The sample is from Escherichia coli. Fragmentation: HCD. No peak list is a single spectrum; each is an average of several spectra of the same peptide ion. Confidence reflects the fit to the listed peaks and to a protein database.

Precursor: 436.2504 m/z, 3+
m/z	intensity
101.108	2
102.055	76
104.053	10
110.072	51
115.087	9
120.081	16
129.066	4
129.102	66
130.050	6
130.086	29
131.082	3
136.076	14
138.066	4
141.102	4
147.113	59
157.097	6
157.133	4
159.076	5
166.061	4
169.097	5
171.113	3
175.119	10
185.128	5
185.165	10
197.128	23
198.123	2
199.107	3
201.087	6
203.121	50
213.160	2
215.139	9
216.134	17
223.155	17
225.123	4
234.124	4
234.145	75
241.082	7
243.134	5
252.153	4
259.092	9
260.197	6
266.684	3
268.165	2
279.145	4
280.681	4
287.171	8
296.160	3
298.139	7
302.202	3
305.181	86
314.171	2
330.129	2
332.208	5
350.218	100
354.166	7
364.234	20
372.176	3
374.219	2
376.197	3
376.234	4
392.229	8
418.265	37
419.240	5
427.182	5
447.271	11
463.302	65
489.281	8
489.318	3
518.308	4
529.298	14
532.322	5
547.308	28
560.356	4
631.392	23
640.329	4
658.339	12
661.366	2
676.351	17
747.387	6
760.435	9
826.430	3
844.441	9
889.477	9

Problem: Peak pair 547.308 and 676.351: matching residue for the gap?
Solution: Observed difference: 129.043. Matching residue: glutamate (E). Residue mass: 129.043.

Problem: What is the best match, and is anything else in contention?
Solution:
* VLHLPAEEIASK [99%]

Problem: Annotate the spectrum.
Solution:
* 101.108 = imm K
* 102.055 = imm E
* 110.072 = imm H
* 129.102 = y1-18
* 130.086 = y1-17
* 131.082 = internal AS-28
* 141.102 = internal PA-28
* 147.113 = y1
* 157.133 = internal IA-28
* 159.076 = internal AS
* 169.097 = internal PA
* 185.128 = internal IA
* 185.165 = a2
* 201.087 = internal AE
* 213.160 = b2
* 215.139 = internal EI-28
* 216.134 = y2-18
* 225.123 = internal EI-18
* 234.145 = y2
* 241.082 = internal EE-18
* 243.134 = internal EI
* 259.092 = internal EE
* 280.681 = b5^2
* 287.171 = y3-18
* 296.160 = internal EIA-18
* 298.139 = internal PAE
* 305.181 = y3
* 314.171 = internal EIA
* 330.129 = internal AEE
* 332.208 = b3-18
* 350.218 = b3
* 354.166 = internal EEI-18
* 364.234 = internal LHL
* 372.176 = internal EEI
* 418.265 = y4
* 419.240 = internal HLPA
* 427.182 = internal PAEE
* 463.302 = b4
* 529.298 = y5-18
* 547.308 = y5
* 560.356 = b5
* 631.392 = b6
* 658.339 = y6-18
* 676.351 = y6
* 747.387 = y7
* 760.435 = b7
* 826.430 = y8-18
* 844.441 = y8
* 889.477 = b8

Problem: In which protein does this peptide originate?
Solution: PTS system glucose-specific EIICB component (ptsG, P69786), residues 100 to 111.